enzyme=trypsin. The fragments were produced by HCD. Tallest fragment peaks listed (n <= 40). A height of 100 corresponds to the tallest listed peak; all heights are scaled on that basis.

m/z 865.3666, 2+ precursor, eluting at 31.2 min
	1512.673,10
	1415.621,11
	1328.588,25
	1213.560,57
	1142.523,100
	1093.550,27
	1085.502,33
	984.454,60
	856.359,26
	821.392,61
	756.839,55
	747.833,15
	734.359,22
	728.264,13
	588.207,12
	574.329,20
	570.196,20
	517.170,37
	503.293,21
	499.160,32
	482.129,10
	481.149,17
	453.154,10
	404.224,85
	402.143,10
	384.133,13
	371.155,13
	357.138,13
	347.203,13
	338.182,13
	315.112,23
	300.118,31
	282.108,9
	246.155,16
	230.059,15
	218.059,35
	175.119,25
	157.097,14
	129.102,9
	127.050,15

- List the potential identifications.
  C(+57.02)GPSDAGTYSC(+57.02)AVGTAR
Conf.: almost certain

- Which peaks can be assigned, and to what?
  175.12 (y1); 246.16 (y2); 347.20 (y3); 404.22 (y4); 503.29 (y5); 574.33 (y6); 734.36 (y7); 821.39 (y8); 984.45 (y9); 1085.50 (y10); 1142.52 (y11); 1213.56 (y12); 1328.59 (y13); 1415.62 (y14); 1512.67 (y15); 756.84 (y15 2+); 218.06 (b2); 315.11 (b3); 402.14 (b4); 517.17 (b5); 588.21 (b6); 747.83 (y15-H2O 2+); 384.13 (b4-H2O); 499.16 (b5-H2O); 570.20 (b6-H2O); 728.26 (b8-H2O); 856.36 (precursor-H2O 2+); 129.10 (VG-CO internal); 157.10 (VG internal); 282.11 (PSD-H2O internal); 300.12 (PSD internal); 357.14 (GPSD internal); 371.16 (PSDA internal)